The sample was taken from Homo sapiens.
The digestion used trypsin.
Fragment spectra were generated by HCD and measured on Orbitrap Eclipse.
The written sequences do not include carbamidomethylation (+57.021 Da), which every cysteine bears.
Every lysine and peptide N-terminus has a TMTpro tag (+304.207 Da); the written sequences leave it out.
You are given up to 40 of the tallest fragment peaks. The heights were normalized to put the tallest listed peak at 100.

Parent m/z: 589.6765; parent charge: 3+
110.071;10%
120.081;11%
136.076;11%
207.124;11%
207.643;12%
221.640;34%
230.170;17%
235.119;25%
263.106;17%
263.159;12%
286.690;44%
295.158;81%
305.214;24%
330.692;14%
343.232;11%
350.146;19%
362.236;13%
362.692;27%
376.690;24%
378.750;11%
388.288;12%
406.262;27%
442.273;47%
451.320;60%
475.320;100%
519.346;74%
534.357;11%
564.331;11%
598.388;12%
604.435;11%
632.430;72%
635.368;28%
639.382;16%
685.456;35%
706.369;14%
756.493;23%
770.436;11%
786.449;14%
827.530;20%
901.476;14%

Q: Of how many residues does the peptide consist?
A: The peptide is 10 residues long.

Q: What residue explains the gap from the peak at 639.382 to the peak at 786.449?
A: That is a gap of 147.067, so it matches phenylalanine (F) (residue mass 147.068).

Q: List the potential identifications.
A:
* TLIPHDFGMK - 99%

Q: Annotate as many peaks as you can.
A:
451.320 → y1
639.382 → y3
786.449 → y4
901.476 → y5
406.262 → b1
519.346 → b2
632.430 → b3
604.435 → a3
350.146 → internal-PHD
110.071 → immonium H
120.081 → immonium F
305.214 → intact tag